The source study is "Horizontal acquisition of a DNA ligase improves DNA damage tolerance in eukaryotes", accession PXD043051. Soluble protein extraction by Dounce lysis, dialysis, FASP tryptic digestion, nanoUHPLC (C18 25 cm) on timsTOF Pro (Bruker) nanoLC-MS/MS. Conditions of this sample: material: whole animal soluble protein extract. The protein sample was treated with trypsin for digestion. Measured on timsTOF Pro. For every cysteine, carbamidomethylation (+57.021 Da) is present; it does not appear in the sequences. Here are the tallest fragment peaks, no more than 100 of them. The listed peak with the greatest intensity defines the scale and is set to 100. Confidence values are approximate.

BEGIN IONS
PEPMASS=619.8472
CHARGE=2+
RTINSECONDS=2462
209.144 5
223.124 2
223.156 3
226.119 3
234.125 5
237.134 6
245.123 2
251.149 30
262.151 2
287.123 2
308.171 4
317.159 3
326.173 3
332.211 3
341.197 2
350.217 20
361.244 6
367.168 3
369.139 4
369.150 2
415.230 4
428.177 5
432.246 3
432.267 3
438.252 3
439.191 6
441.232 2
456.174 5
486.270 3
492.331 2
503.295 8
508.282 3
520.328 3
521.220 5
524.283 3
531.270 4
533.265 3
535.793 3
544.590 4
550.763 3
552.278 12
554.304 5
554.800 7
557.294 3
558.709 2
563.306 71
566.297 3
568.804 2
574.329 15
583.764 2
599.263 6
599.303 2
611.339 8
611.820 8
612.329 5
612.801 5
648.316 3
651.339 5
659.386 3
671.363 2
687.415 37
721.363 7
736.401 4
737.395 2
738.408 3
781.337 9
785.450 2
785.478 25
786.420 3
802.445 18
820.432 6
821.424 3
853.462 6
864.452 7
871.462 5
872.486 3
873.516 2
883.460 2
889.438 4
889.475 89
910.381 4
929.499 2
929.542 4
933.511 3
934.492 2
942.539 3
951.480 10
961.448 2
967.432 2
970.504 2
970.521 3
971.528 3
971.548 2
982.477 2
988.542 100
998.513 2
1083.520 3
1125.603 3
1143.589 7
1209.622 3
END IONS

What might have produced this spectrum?
VHISDLAAGISR
Confidence: 99%
Close rivals: -

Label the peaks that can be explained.
mz,ion
209.144,a2
237.134,b2
245.123,y2-NH3
262.151,y2
332.211,b3-H2O
350.217,b3
415.230,y4-NH3
486.270,y5-NH3
503.295,y5
524.283,a5
552.278,b5
557.294,y6-NH3
574.329,y6
611.339,precursor-NH3^2+
687.415,y7
736.401,b7
802.445,y8
864.452,b9
871.462,y9-H2O
889.475,y9

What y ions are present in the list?
y2, y5, y6, y7, y8 and y9.

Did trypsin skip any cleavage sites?
No missed cleavages.

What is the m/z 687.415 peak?
The peak at m/z 687.415 is y7: the last 7 residues (LAAGISR), charge 1+.

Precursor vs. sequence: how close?
We calculate m/z 619.8462, so the error is +1.6 ppm.